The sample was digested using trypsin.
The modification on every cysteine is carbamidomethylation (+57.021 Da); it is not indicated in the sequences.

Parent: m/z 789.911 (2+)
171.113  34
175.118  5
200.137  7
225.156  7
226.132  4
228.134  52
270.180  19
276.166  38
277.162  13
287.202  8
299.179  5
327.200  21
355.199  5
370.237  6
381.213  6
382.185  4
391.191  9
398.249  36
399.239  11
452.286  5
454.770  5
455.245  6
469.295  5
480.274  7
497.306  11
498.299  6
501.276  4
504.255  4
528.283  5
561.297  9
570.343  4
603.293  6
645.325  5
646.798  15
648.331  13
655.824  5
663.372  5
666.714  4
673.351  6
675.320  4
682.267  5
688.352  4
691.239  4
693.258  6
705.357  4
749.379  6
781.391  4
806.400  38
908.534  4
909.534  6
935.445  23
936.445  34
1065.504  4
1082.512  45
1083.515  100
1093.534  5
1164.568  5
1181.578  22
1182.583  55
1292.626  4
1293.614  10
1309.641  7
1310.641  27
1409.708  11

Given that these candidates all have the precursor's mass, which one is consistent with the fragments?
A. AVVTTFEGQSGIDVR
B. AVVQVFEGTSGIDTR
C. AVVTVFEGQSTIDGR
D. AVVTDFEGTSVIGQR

Selected: B, AVVQVFEGTSGIDTR. Count of matched b and y ions: 4 for A, 14 for B, 6 for C and 4 for D.

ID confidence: firm
Interpreted peaks: 171.113 [b2]; 175.118 [y1]; 270.180 [b3]; 276.166 [y2]; 327.200 [internal-VVQ]; 381.213 [b4-NH3]; 391.191 [y3]; 480.274 [b5-NH3]; 497.306 [b5]; 561.297 [y5]; 646.798 [y12-NH3^2+]; 648.331 [y6]; 749.379 [y7]; 781.391 [p-NH3^2+]; 806.400 [y8]; 935.445 [y9]; 1082.512 [y10]; 1164.568 [y11-NH3]; 1181.578 [y11]; 1292.626 [y12-NH3]; 1309.641 [y12]